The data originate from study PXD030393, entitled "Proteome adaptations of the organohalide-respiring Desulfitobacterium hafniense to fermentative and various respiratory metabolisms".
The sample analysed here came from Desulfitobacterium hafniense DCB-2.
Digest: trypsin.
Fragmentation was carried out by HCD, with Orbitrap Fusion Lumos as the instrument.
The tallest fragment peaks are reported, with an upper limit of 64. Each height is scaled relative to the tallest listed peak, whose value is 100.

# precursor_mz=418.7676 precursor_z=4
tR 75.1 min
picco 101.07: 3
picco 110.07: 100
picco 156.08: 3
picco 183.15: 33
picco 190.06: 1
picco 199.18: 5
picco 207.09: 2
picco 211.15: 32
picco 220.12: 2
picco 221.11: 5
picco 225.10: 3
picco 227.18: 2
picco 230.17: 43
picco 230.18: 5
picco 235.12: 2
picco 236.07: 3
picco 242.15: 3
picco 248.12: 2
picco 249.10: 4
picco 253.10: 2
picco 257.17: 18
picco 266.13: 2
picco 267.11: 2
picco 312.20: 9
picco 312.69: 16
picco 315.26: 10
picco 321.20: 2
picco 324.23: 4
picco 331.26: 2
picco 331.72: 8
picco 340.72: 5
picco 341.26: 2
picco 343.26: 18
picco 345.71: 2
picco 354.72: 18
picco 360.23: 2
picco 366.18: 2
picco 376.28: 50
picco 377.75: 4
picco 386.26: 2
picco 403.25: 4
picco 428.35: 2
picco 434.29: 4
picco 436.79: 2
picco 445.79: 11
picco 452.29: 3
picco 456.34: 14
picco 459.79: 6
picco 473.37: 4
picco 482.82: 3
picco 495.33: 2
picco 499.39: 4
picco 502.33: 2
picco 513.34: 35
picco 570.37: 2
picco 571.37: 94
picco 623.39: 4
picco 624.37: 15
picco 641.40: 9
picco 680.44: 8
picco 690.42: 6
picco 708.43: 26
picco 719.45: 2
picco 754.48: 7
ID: (+229.16)-ILDHPLIQHK(+229.16) [99%]
Modifications: a TMT 6/10/11-plex tag on the N-terminus and a TMT 6/10/11-plex tag on K10
Calculated monoisotopic mass: 1671.0238 Da
Matched intensity: 88%
Backbone bonds with an ion: 9 of 9
Species: Desulfitobacterium hafniense
Observed mass: 1671.041 Da
Order taken from the database: none
Matched peaks: 101.07 is Imm-Q; 110.07 is Imm-H; 183.15 is PL-CO internal; 199.18 is LI-CO internal; 211.15 is PL internal; 225.10 is DH-CO internal; 227.18 is LI internal; 230.17 is cleaved tag; 235.12 is HP internal; 242.15 is IQ internal; 253.10 is DH internal; 257.17 is y(2)++; 266.13 is QH internal; 312.69 is y(3)-NH3++; 315.26 is a(1)+; 321.20 is y(3)++; 324.23 is PLI internal; 343.26 is b(1)+; 345.71 is b(4)-H2O++; 354.72 is b(4)++; 366.18 is LDH internal; 376.28 is y(1)+; 377.75 is y(4)++; 403.25 is b(5)++; 428.35 is a(2)+; 434.29 is y(5)++; 452.29 is PLIQ internal; 456.34 is b(2)+; 459.79 is b(6)++; 482.82 is y(6)++; 495.33 is y(2)-H2O+; 513.34 is y(2)+; 571.37 is b(3)+; 623.39 is y(3)-H2O+; 624.37 is y(3)-NH3+; 641.40 is y(3)+; 680.44 is a(4)+; 690.42 is b(4)-H2O+; 708.43 is b(4)+; 754.48 is y(4)+